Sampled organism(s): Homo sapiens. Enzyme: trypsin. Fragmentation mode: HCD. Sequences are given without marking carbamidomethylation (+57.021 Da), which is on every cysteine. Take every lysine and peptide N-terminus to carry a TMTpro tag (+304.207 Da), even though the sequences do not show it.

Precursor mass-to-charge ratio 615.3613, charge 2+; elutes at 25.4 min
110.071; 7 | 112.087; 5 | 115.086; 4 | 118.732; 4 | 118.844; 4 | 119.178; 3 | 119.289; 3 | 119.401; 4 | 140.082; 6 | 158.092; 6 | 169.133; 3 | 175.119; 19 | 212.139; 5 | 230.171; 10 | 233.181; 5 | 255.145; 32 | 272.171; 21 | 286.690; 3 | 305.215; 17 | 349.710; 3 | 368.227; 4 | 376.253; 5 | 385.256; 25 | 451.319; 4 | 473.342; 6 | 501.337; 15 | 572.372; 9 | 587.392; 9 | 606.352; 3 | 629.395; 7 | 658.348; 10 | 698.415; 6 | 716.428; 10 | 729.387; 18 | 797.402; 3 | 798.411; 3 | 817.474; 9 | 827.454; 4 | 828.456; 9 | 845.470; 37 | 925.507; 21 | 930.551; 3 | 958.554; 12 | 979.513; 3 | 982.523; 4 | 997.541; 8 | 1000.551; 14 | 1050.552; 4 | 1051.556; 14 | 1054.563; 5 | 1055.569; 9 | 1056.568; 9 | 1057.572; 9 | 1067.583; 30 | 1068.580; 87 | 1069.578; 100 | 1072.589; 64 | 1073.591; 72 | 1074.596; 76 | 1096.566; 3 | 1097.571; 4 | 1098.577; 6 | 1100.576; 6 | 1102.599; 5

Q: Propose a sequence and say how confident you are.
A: PVAGSELPR
How sure: 99%

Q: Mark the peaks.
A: [(112.09, "R-NH3 immonium"), (158.09, "y1-NH3"), (175.12, "y1"), (255.15, "y2-NH3"), (272.17, "y2"), (305.22, "intact tag"), (368.23, "y3-NH3"), (385.26, "y3"), (473.34, "a2"), (501.34, "b2"), (572.37, "b3"), (606.35, "p-H2O 2+"), (629.40, "b4"), (658.35, "y6"), (698.42, "b5-H2O"), (716.43, "b5"), (729.39, "y7"), (817.47, "a6"), (827.45, "b6-H2O"), (828.46, "y8"), (845.47, "b6"), (930.55, "a7"), (958.55, "b7")]

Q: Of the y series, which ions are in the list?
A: y1, y2, y3, y6, y7 and y8.

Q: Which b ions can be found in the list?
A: b2, b3, b4, b5, b6 and b7.

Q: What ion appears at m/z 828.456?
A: m/z 828.456 is identified as y8, representing the last 8 residues (VAGSELPR), charge 1+.

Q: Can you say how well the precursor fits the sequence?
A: That is an error of -1.6 ppm, since the calculated m/z is 615.3623.